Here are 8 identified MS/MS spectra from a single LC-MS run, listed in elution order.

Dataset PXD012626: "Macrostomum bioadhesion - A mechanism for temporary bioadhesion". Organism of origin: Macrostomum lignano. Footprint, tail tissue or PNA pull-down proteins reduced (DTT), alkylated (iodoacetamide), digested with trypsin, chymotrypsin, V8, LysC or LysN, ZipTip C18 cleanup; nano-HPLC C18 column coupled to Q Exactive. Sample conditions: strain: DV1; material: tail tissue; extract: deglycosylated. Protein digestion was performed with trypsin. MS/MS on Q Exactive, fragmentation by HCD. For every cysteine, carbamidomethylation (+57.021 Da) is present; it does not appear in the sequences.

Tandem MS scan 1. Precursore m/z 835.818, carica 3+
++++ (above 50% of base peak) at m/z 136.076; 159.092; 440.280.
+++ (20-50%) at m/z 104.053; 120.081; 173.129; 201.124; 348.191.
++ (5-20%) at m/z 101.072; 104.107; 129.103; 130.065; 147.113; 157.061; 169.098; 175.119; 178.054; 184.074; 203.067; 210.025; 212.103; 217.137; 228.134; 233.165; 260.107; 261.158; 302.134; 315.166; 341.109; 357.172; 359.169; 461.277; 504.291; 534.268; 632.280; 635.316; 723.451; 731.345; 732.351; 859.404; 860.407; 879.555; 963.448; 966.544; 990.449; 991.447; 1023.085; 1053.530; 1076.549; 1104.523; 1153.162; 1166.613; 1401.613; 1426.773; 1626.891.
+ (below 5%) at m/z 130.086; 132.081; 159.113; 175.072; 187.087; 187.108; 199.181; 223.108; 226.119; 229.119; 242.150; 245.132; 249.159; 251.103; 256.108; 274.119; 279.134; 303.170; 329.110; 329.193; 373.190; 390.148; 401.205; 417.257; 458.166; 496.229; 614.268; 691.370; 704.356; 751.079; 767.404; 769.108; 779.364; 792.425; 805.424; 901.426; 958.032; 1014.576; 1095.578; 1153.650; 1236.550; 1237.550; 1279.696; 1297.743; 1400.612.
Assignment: TVFIIGATNRPDIIDPAILRPGR
P(correct): 90%
Other possibilities: none
Modified residues: none; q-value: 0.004; Order taken from the database: T1-V2, G6-D15, P16-R20, P21-G22
What each peak is:
y8(2+)	440.280
b3	348.191
b2	201.124
a2	173.129
immonium F	120.081
y8	879.555
y1	175.119
b15	1626.891
y18(2+)	966.544
y19(2+)	1023.085
b4	461.277
y21(2+)	1153.162
y21(3+)	769.108
internal-IGA	242.150
y18-NH3(2+)	958.032
y3	329.193
y19-NH3(2+)	1014.576

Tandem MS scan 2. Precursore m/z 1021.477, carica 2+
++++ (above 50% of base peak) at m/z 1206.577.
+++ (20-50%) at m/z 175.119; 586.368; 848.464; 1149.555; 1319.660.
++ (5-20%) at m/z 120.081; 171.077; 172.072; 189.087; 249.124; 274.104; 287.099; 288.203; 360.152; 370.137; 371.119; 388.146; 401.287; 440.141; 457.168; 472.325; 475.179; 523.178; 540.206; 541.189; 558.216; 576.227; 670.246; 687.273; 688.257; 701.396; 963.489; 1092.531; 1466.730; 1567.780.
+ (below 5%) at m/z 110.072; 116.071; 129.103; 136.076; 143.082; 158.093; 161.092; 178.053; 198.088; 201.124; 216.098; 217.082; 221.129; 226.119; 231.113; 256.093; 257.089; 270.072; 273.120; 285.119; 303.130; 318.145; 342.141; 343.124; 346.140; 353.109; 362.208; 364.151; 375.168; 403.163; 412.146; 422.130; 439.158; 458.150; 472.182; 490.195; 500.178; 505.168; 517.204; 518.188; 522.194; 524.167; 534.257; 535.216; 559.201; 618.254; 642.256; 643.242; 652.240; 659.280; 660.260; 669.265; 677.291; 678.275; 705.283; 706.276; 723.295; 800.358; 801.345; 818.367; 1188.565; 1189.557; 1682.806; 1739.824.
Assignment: STNGDTFLGGEDFDNALLR
P(correct): 99%
Other possibilities: none
Modified residues: none; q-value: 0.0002; Order taken from the database: S1-T2
What each peak is:
y11	1206.577
y12	1319.660
y5	586.368
y10	1149.555
y1	175.119
y7	848.464
y13	1466.730
y8	963.489
internal-TNGD	388.146
internal-NGD	287.099
internal-NG	172.072
immonium F	120.081
y2	288.203
b5	475.179
y14	1567.780
y3	401.287
internal-TF	249.124
y6	701.396
b2	189.087
y9	1092.531
b5-H2O	457.168
b2-H2O	171.077
internal-GDT	274.104
y4	472.325
b4	360.152
b6-H2O	558.216
b6	576.227
internal-TF-CO	221.129
b7-H2O	705.283
b5-NH3	458.150
internal-TN	216.098
b7	723.295
a2	161.092
b3-H2O	285.119
b6-NH3	559.201
y11-NH3	1189.557
y11-H2O	1188.565
internal-GDT-H2O	256.093
internal-DTF-H2O	346.140
b8-H2O	818.367
b7-NH3	706.276
b4-NH3	343.124
b3	303.130
internal-DT	217.082
internal-TFL	362.208
y16	1739.824
internal-TNG	273.120
b4-H2O	342.141
y1-NH3	158.093
internal-TF-H2O	231.113
internal-TN-H2O	198.088
y15	1682.806
internal-DTF	364.151

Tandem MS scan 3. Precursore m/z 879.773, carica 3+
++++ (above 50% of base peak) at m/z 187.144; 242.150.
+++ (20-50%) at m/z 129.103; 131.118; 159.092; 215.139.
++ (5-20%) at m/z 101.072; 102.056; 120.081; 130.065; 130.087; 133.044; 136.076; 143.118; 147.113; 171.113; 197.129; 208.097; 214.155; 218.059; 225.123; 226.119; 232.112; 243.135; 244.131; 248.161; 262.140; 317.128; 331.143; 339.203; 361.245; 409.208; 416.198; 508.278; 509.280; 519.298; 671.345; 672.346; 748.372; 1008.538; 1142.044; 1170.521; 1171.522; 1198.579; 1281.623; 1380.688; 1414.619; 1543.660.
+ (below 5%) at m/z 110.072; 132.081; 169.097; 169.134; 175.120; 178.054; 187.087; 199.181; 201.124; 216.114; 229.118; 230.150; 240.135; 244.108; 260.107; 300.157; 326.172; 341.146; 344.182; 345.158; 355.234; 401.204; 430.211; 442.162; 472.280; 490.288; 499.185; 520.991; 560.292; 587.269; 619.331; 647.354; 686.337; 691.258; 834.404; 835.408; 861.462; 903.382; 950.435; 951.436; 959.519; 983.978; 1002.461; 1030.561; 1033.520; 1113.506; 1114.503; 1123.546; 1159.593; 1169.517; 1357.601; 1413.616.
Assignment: LQIGCVVEDDKVGTDFLEEEITK
P(correct): 99%
Other possibilities: none
Modified residues: only the fixed ones; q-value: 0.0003; Order taken from the database: L1-Q2, G4-C5, V7-K11, G13-T14, D15-F16
What each peak is:
b2	242.150
y1-H2O	129.103
b2-NH3	225.123
y11	1281.623
y1	147.113
y2	248.161
internal-GCV	317.128
internal-IGC	331.143
immonium F	120.081
a2	214.155
immonium Q	101.072
y20(2+)	1142.044
y21(2+)	1198.579
immonium C(cam)	133.044
y12	1380.688
y6	748.372
y3	361.245
y1-NH3	130.087
immonium E	102.056
internal-GCVV	416.198
y17(2+)	983.978
y4	490.288
y2-H2O	230.150
y7	861.462
internal-EIT	344.182
y5	619.331
internal-EIT-H2O	326.172
b3	355.234
y4-H2O	472.280
y9	1123.546
y18(2+)	1033.520
internal-IGCV	430.211

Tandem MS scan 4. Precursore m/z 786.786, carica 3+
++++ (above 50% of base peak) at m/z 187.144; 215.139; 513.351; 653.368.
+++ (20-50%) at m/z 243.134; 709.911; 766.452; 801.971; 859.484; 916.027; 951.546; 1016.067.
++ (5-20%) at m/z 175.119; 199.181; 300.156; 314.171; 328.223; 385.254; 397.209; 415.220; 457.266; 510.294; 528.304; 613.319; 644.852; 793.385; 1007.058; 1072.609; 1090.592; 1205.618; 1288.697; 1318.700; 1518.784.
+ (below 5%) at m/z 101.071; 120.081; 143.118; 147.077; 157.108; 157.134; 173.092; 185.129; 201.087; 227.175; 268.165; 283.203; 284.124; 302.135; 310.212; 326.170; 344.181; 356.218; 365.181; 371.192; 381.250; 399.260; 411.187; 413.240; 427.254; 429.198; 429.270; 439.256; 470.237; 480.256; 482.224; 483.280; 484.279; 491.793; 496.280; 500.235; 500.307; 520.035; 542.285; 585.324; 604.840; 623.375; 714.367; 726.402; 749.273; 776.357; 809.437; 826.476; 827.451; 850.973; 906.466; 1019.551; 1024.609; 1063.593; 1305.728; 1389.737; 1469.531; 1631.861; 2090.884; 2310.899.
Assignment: TLIEALDAIIPPERPTDKPLR
P(correct): 99%
Other possibilities: none
Modified residues: none; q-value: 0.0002; Order taken from the database: T1-L2, P12-E13, P15-D17, P19-L20
What each peak is:
y4	513.351
a2	187.144
b2	215.139
y11(2+)	653.368
y15(2+)	859.484
y14(2+)	801.971
y16(2+)	916.027
y18(2+)	1016.067
y17(2+)	951.546
y12(2+)	709.911
y13(2+)	766.452
internal-IE	243.134
y19(2+)	1072.609
y1	175.119
internal-IEA	314.171
b3	328.223
internal-ALD	300.156
b5-H2O	510.294
b5	528.304
y11-NH3(2+)	644.852
y11-NH3	1288.697
b4	457.266
y3	385.254
y18-H2O(2+)	1007.058
internal-LI-CO	199.181
b4-H2O	439.256
y7	826.476
internal-ALDA	371.192
internal-LIEA	427.254
internal-EALD	429.198
y8(2+)	491.793
internal-LI	227.175
b8	827.451
b8-H2O	809.437
internal-LDAI	413.240
a5	500.307
internal-AL	185.129
y1-H2O	157.108
a4	429.270
internal-EA	201.087
b3-H2O	310.212
internal-PPER	480.256
y15-NH3(2+)	850.973
y11	1305.728
b6-H2O	623.375
y8-NH3(2+)	483.280
internal-LIE	356.218
internal-RPTD	470.237
internal-AL-CO	157.134
y10(2+)	604.840
internal-EA-CO	173.092

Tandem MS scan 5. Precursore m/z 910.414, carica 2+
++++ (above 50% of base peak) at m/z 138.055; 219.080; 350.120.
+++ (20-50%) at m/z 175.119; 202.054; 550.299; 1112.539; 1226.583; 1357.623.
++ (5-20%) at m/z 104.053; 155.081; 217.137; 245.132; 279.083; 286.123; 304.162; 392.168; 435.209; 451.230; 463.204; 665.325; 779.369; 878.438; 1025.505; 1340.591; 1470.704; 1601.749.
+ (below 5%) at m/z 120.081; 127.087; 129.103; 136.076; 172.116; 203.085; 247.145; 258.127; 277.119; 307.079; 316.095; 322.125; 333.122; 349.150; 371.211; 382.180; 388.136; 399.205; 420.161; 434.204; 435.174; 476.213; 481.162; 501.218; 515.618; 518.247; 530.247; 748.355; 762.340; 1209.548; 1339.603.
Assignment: AM[Oxidation]MIMNSFVNDVFER
P(correct): 99%
Other possibilities: none
Modified residues: oxidation on M2; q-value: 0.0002; Order taken from the database: A1-M2
What each peak is:
b2	219.080
b3	350.120
y11	1357.623
y4	550.299
y10	1226.583
y1	175.119
y9	1112.539
internal-MI-CO	217.137
y6	779.369
y8	1025.505
a4	435.209
y7	878.438
b4	463.204
y3	451.230
y12	1470.704
y13	1601.749
internal-M[Oxidation]MI	392.168
b2-CH4SO	155.081
b3-CH4SO	286.123
immonium M	104.053
y2	304.162
internal-MI	245.132
y5	665.325
y11-NH3	1340.591
internal-M[Oxidation]M	279.083
y10-NH3	1209.548
a3	322.125
y3-NH3	434.204
y11-H2O	1339.603
b5-CH4SO	530.247
immonium F	120.081
y6-NH3	762.340
internal-FVND	476.213
internal-MNS	333.122
b4-CH4SO	399.205
internal-FE	277.119
internal-FV	247.145
internal-NSF	349.150

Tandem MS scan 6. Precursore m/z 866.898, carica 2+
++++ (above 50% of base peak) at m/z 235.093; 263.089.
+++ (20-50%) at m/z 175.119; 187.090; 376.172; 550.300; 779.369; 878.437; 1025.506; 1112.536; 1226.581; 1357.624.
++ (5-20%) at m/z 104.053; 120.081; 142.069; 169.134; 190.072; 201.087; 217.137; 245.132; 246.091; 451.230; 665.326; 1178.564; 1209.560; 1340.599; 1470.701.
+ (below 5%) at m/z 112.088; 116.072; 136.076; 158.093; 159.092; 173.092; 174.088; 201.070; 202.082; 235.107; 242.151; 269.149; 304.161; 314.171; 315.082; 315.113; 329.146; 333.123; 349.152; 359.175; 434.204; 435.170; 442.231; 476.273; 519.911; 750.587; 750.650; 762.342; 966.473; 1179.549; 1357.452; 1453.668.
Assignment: MMIMNSFVNDVFER
P(correct): 99%
Other possibilities: none
Modified residues: none; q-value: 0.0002; Order taken from the database: none
What each peak is:
b2	263.089
a2	235.093
y10	1226.581
y11	1357.624
b3	376.172
y9	1112.536
y4	550.300
y7	878.437
y6	779.369
y1	175.119
y8	1025.506
internal-MI-CO	217.137
immonium M	104.053
y3	451.230
internal-MN	246.091
internal-MI	245.132
y11-NH3	1340.599
y5	665.326
immonium F	120.081
y12	1470.701
y10-NH3	1209.560
y2	304.161
internal-NS	202.082
internal-MNS	333.123
internal-VND	329.146
internal-MNS-H2O	315.113
y3-NH3	434.204
internal-SF	235.107
internal-NSF	349.152
internal-IMN	359.175
y6-NH3	762.342
y12-NH3	1453.668
immonium R-NH3	112.088
y1-NH3	158.093
internal-NS-CO	174.088
Likely also present: AELAGLPDDFLDSLEK [z=2] - b2 201.087, b3 314.171, b5 442.231, y4 476.273, y8 966.473, y10 1178.564

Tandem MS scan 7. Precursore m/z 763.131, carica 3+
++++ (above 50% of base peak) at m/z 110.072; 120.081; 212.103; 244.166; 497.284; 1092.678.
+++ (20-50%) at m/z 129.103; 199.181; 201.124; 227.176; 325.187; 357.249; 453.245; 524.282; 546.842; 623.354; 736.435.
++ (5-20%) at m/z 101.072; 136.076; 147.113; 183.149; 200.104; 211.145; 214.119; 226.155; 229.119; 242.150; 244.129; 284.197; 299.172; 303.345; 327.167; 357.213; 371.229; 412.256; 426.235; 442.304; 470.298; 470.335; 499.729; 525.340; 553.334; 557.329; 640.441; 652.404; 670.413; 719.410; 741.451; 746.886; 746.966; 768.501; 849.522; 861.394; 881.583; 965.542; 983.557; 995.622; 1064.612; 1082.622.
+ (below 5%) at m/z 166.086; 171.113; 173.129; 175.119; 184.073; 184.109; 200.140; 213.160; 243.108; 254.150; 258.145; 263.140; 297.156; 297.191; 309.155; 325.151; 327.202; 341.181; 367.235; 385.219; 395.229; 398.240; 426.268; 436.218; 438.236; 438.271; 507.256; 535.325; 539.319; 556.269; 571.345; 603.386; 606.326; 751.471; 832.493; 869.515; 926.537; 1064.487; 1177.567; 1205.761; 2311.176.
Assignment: LLSGVTVAQGGVLPNIQAVLLPK
P(correct): 99%
Other possibilities: none
Modified residues: none; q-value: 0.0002; Order taken from the database: S3-G4, A18-V19
What each peak is:
y2	244.166
y10	1092.678
a2	199.181
internal-LPN	325.187
internal-PNIQA	524.282
y10(2+)	546.842
internal-PNIQ	453.245
b2	227.176
internal-PNIQAV	623.354
y1-H2O	129.103
y3	357.249
y1	147.113
y7	768.501
y6	640.441
b11	983.557
y8	881.583
y2-H2O	226.155
internal-LSGV	357.213
immonium Q	101.072
b7-H2O	652.404
internal-VAQ	299.172
y4	470.335
internal-IQAV	412.256
b5	470.298
b7	670.413
y9	995.622
b11-H2O	965.542
internal-SGV	244.129
b4	371.229
internal-GGV	214.119
b8	741.451
b12	1082.622
a5	442.304
internal-AVL	284.197
b12-H2O	1064.612
b6-H2O	553.334
y7-NH3	751.471
internal-LSG	258.145
y11(2+)	603.386
internal-GGVL	327.202
b6	571.345
y11	1205.761
internal-QGG	243.108
internal-GVLP	367.235
internal-LPNI	438.271
b10	926.537
b9	869.515

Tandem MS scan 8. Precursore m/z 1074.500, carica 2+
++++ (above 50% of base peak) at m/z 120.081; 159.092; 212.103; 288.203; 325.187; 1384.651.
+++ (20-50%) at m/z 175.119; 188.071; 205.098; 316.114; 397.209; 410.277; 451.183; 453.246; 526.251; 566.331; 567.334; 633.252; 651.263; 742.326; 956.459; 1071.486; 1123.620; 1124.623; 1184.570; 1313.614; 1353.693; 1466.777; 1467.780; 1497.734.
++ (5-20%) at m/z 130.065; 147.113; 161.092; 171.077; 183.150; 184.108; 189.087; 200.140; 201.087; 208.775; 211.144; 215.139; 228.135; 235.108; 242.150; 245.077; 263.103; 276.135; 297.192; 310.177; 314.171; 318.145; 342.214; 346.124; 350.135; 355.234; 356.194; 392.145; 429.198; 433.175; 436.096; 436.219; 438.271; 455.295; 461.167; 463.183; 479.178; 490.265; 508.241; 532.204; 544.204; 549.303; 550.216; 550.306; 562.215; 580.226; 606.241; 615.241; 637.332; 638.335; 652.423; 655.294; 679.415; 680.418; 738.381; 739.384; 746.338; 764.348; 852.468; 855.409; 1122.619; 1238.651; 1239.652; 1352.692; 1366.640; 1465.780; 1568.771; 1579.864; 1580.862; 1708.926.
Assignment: TSFDEAIAELDTLSEESYK
P(correct): 99%
Other possibilities: none
Modified residues: none; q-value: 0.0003; Order taken from the database: T1-S2, F3-D4
What each peak is:
y12	1384.651
immonium F	120.081
y6	742.326
internal-DEA	316.114
y11	1313.614
y9	1071.486
y10	1184.570
b6-H2O	633.252
y13	1497.734
y3	397.209
b4	451.183
b6	651.263
y8	956.459
y4	526.251
b2	189.087
internal-SFD	350.135
internal-FDEA	463.183
y14	1568.771
y5	655.294
b5-H2O	562.215
internal-FDE	392.145
b3-H2O	318.145
y7	855.409
y2	310.177
y12-H2O	1366.640
a2	161.092
b7	764.348
b4-H2O	433.175
internal-EAI	314.171
y1	147.113
internal-DEAI	429.198
b5	580.226
b2-H2O	171.077
internal-SFDE	479.178
internal-SEE	346.124
b7-H2O	746.338
y4-H2O	508.241